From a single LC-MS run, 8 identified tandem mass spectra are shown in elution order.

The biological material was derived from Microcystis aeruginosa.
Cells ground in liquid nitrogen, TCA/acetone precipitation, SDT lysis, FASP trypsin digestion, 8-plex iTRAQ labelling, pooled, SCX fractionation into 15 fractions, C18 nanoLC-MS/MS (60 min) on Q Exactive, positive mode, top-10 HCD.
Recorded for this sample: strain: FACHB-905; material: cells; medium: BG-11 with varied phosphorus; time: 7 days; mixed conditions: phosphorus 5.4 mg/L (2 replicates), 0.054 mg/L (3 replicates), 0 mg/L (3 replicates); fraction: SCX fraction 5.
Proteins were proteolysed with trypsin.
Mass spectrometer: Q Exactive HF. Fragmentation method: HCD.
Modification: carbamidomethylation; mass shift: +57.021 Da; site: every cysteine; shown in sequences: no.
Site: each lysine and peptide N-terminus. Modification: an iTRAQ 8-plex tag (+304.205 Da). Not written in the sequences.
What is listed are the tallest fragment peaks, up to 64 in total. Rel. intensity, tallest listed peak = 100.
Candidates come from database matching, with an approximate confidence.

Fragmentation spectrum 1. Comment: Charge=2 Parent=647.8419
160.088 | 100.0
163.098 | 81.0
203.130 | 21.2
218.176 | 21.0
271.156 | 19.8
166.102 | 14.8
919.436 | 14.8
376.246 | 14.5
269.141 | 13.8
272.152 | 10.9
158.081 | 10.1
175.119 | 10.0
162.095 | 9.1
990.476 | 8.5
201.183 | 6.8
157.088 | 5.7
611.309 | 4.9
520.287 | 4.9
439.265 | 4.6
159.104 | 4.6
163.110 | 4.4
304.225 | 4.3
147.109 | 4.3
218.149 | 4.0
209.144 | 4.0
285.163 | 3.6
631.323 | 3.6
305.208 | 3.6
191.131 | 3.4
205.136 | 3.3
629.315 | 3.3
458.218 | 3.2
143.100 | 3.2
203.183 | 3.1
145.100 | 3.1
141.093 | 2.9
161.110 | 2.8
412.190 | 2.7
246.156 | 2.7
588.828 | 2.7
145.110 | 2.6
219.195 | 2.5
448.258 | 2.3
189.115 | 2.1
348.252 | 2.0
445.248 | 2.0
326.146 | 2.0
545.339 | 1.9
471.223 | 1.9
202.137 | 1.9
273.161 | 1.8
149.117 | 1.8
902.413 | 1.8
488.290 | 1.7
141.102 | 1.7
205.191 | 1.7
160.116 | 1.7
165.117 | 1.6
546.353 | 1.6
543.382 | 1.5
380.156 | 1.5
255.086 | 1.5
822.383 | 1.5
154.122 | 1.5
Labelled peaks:
| m/z | ion |
|---|---|
| 919.44 | y9 |
| 376.25 | b1 |
| 175.12 | y1 |
| 348.25 | a1 |
| 902.41 | y9-NH3 |
| 822.38 | y8 |
Interpretation: APGGNAYGQR
Confidence: highly likely
Modifications: only the fixed ones | Monoisotopic mass: 1293.6733 Da | Precursor error: -3.1 ppm | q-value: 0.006 | Precursor neutral mass: 1293.669 Da | Residues whose order the peaks leave open: G3-Q9

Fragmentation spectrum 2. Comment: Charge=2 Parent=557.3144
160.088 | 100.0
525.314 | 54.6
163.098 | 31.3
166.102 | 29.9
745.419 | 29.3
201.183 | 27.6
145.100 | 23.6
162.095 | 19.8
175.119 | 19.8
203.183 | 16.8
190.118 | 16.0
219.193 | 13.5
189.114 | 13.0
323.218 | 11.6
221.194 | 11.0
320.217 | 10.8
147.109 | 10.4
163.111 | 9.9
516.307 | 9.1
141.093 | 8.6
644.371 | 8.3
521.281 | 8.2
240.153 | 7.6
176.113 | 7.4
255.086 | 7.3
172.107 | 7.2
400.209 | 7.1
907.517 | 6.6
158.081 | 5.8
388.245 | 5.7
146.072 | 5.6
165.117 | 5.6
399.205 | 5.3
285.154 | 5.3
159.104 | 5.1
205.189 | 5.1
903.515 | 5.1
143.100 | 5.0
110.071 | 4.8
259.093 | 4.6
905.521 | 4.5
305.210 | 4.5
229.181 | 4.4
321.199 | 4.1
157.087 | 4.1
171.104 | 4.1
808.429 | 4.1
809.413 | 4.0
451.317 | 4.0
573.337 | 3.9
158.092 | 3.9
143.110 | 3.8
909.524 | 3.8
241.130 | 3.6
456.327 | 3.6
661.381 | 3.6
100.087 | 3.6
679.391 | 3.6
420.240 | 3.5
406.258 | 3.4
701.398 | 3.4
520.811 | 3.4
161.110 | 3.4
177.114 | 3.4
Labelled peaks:
| m/z | ion |
|---|---|
| 525.31 | p-CH4SO 2+ |
| 175.12 | y1 |
| 644.37 | y6-CH4SO |
| 573.34 | y5-CH4SO |
| 158.09 | y1-NH3 |
| 661.38 | b4-H2O |
| 679.39 | b4 |
| 406.26 | b1 |
Interpretation: TATTLM(ox)R
Confidence: highly likely
Modifications: oxidation on M6 | Monoisotopic mass: 1112.6166 Da | Precursor error: -2.2 ppm | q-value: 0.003 | Precursor neutral mass: 1112.614 Da | Residues whose order the peaks leave open: A2-T4, L5-M6

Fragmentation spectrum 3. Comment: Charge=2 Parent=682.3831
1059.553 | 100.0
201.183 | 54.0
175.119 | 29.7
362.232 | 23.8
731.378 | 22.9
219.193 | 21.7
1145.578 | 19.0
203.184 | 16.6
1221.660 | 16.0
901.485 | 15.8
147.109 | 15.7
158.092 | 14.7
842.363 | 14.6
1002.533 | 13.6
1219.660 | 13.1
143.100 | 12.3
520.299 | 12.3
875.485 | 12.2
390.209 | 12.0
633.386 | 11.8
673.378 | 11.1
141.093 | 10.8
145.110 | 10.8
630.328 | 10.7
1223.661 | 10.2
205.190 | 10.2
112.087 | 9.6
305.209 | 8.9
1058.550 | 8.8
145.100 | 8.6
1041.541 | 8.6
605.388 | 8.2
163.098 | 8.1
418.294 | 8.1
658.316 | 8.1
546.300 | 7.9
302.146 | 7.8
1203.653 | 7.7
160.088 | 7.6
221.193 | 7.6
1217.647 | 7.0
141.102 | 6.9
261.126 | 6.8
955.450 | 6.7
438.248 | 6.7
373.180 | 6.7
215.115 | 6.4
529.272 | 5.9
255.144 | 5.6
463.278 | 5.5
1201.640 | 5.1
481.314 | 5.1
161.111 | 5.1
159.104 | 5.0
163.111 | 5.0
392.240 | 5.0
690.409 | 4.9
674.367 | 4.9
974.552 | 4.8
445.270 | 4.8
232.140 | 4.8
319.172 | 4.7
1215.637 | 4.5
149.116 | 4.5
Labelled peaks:
| m/z | ion |
|---|---|
| 175.12 | y1 |
| 362.23 | b1 |
| 731.38 | y8 |
| 901.49 | y10 |
| 158.09 | y1-NH3 |
| 1002.53 | y11 |
| 520.30 | b3 |
| 875.49 | b7 |
| 390.21 | y4 |
| 633.39 | b4 |
| 673.38 | p-H2O 2+ |
| 112.09 | imm R-NH3 |
| 605.39 | a4 |
| 546.30 | y6 |
| 302.15 | y3-NH3 |
| 373.18 | y4-NH3 |
| 215.12 | y2-NH3 |
| 529.27 | y6-NH3 |
| 463.28 | b2 |
| 690.41 | b5 |
| 674.37 | y7 |
| 974.55 | b8 |
| 445.27 | b2-H2O |
| 232.14 | y2 |
| 319.17 | y3 |
Interpretation: GTGIGQGVASGR
Confidence: almost certain
Modifications: only the fixed ones | Monoisotopic mass: 1362.7522 Da | Precursor error: -0.4 ppm | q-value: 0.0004 | Precursor neutral mass: 1362.752 Da | Residues whose order the peaks leave open: none

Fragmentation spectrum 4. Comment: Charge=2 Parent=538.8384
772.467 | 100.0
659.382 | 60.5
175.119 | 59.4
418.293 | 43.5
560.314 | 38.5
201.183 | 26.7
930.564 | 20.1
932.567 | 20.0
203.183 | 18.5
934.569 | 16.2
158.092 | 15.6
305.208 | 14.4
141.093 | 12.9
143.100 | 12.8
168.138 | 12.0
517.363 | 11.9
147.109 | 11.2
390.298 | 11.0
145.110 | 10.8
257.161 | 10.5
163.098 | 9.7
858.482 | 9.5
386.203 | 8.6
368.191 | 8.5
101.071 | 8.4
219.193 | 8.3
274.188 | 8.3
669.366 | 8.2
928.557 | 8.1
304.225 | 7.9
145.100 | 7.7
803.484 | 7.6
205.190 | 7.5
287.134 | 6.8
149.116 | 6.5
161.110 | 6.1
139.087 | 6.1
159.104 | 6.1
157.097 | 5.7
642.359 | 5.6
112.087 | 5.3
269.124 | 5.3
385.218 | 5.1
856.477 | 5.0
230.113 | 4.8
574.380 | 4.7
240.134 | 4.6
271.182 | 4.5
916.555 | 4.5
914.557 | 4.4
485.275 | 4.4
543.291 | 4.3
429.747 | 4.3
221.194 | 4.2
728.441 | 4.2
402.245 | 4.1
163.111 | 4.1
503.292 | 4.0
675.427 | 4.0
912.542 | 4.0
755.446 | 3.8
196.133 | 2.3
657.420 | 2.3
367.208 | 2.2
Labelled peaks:
| m/z | ion |
|---|---|
| 659.38 | y6 |
| 175.12 | y1 |
| 418.29 | b1 |
| 560.31 | y5 |
| 158.09 | y1-NH3 |
| 517.36 | b2 |
| 390.30 | a1 |
| 257.16 | y2-NH3 |
| 386.20 | VGTQ internal |
| 101.07 | imm Q |
| 274.19 | y2 |
| 803.48 | b5 |
| 287.13 | GTQ internal |
| 642.36 | y6-NH3 |
| 112.09 | imm R-NH3 |
| 269.12 | GTQ-H2O internal |
| 385.22 | y3-NH3 |
| 574.38 | b3 |
| 485.28 | y4-H2O |
| 543.29 | y5-NH3 |
| 402.25 | y3 |
| 503.29 | y4 |
| 675.43 | b4 |
| 657.42 | b4-H2O |
Interpretation: IVGTQVR
Confidence: almost certain
Modifications: only the fixed ones | Monoisotopic mass: 1075.6656 Da | Precursor error: -3.2 ppm | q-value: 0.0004 | Precursor neutral mass: 1075.662 Da | Residues whose order the peaks leave open: none

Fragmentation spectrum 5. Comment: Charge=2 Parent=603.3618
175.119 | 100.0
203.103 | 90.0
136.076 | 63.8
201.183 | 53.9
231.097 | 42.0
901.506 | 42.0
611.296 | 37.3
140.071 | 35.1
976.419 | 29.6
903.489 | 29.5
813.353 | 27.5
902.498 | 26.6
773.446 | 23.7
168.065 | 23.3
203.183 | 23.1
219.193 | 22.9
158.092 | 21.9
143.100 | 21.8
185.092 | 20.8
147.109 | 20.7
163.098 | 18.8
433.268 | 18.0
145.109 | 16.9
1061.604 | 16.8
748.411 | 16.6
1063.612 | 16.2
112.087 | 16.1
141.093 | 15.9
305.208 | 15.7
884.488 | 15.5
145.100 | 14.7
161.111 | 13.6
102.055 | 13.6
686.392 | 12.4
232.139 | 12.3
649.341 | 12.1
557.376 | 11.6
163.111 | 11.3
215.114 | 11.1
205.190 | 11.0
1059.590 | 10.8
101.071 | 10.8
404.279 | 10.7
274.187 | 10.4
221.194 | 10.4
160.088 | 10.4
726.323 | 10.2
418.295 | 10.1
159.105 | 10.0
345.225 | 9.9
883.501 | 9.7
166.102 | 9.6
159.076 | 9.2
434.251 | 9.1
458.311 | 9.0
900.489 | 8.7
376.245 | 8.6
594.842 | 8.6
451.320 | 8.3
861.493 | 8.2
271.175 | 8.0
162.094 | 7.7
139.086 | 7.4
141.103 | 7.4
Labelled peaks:
| m/z | ion |
|---|---|
| 175.12 | y1 |
| 773.45 | y7 |
| 158.09 | y1-NH3 |
| 433.27 | b1 |
| 748.41 | b4 |
| 112.09 | imm R-NH3 |
| 102.06 | imm E |
| 232.14 | y2 |
| 649.34 | b3 |
| 557.38 | y5 |
| 215.11 | y2-NH3 |
| 101.07 | imm Q |
| 345.23 | y3 |
| 458.31 | y4 |
| 594.84 | p-NH3 2+ |
| 861.49 | b5 |
Interpretation: QSEVIIGR
Confidence: almost certain
Modifications: only the fixed ones | Monoisotopic mass: 1204.7082 Da | Precursor error: +0.7 ppm | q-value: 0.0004 | Precursor neutral mass: 1204.709 Da | Residues whose order the peaks leave open: S2-E3

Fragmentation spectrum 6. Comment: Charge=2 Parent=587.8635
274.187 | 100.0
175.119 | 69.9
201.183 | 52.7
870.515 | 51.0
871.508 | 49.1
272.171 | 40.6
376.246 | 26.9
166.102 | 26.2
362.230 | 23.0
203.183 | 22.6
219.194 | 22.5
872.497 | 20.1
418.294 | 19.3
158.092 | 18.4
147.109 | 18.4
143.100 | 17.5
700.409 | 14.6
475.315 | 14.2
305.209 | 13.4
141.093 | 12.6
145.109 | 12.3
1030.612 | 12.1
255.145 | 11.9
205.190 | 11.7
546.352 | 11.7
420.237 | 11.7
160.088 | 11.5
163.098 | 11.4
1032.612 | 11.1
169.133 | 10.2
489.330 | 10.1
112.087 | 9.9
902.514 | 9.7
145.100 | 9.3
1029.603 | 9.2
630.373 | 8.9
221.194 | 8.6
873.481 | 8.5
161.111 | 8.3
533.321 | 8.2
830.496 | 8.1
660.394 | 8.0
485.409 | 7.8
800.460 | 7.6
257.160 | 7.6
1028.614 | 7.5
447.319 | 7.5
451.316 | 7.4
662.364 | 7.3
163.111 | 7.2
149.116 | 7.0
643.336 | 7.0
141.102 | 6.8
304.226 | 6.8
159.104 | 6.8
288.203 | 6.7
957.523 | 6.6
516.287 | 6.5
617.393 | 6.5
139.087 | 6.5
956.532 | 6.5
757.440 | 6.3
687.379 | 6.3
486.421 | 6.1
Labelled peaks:
| m/z | ion |
|---|---|
| 175.12 | y1 |
| 362.23 | b1 |
| 158.09 | y1-NH3 |
| 700.41 | y7 |
| 475.32 | b2 |
| 305.21 | cleaved tag |
| 546.35 | b3 |
| 112.09 | imm R-NH3 |
| 830.50 | b6 |
| 447.32 | a2 |
| 516.29 | y5 |
Interpretation: GIALGNLGR
Confidence: almost certain
Modifications: only the fixed ones | Monoisotopic mass: 1173.7137 Da | Precursor error: -1.0 ppm | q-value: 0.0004 | Precursor neutral mass: 1173.712 Da | Residues whose order the peaks leave open: G5-N6, L7-G8

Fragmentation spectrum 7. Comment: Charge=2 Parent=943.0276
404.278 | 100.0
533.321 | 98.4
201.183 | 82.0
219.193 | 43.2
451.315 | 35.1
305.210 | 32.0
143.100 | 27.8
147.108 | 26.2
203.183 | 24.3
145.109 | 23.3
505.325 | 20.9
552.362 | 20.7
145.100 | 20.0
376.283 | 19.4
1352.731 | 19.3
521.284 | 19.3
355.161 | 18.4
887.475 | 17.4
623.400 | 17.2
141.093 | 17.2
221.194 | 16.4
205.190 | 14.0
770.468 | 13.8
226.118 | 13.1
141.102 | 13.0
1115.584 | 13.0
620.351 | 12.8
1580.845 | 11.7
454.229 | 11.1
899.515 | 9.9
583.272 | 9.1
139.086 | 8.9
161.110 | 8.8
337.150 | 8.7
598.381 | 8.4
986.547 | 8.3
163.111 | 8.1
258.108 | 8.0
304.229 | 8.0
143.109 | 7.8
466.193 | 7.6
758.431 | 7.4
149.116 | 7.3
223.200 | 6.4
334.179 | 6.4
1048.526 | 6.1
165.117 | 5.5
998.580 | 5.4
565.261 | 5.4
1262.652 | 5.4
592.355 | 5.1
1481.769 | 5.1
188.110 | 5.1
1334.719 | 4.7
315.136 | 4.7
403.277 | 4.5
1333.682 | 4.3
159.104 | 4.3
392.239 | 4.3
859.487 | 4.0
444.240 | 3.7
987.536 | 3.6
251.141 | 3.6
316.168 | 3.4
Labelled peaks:
| m/z | ion |
|---|---|
| 404.28 | b1 |
| 533.32 | b2 |
| 451.32 | y1 |
| 305.21 | cleaved tag |
| 505.33 | a2 |
| 552.36 | y2 |
| 376.28 | a1 |
| 1352.73 | y9 |
| 355.16 | EPQ internal |
| 887.48 | b5 |
| 623.40 | y3 |
| 770.47 | y4 |
| 226.12 | PQ internal |
| 1115.58 | b7 |
| 454.23 | PQEV internal |
| 899.52 | y5 |
| 583.27 | PQEVE internal |
| 337.15 | EPQ-H2O internal |
| 986.55 | b6 |
| 258.11 | QE internal |
| 758.43 | b4 |
| 998.58 | y6 |
| 1262.65 | b8 |
| 1481.77 | y10 |
| 1334.72 | y9-H2O |
| 1333.68 | b9 |
Interpretation: VEPQEVEFATK
Confidence: almost certain
Modifications: only the fixed ones | Monoisotopic mass: 1884.0454 Da | Precursor error: -2.5 ppm | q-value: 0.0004 | Precursor neutral mass: 1884.041 Da | Residues whose order the peaks leave open: P3-Q4

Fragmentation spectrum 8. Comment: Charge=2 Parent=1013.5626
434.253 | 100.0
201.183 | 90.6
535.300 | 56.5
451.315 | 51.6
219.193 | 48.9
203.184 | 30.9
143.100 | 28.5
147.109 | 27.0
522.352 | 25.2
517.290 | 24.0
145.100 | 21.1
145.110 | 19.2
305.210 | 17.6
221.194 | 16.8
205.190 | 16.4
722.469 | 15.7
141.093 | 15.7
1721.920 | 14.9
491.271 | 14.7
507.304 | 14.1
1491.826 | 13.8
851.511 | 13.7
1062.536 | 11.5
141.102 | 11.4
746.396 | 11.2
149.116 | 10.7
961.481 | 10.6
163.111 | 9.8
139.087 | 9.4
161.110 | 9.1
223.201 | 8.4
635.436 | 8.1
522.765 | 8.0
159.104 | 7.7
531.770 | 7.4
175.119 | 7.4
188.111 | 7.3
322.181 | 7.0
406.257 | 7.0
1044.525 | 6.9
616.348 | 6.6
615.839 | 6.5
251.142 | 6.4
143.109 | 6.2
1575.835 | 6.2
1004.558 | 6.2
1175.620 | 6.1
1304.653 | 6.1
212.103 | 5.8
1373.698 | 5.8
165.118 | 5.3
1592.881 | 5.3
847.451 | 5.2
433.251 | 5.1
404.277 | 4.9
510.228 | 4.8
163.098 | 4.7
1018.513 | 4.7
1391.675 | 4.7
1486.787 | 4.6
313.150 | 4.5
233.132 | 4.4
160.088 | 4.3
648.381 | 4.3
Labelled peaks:
| m/z | ion |
|---|---|
| 434.25 | b1 |
| 535.30 | b2 |
| 451.32 | y1 |
| 522.35 | y2 |
| 517.29 | b2-H2O |
| 305.21 | cleaved tag |
| 722.47 | y4 |
| 507.30 | a2 |
| 1491.83 | y11 |
| 851.51 | y5 |
| 1062.54 | b7 |
| 746.40 | b4 |
| 961.48 | b6 |
| 635.44 | y3 |
| 406.26 | a1 |
| 1044.53 | b7-H2O |
| 1004.56 | p-H2O 2+ |
| 1175.62 | b8 |
| 1304.65 | b9 |
| 212.10 | PN internal |
| 1373.70 | b10-H2O |
| 1592.88 | y12 |
| 847.45 | b5 |
| 1391.68 | b10 |
| 313.15 | TPN internal |
Interpretation: ETPNTNTIESLAK
Confidence: almost certain
Modifications: only the fixed ones | Monoisotopic mass: 2025.1204 Da | Precursor error: -4.8 ppm | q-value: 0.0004 | Precursor neutral mass: 2025.111 Da | Residues whose order the peaks leave open: P3-N4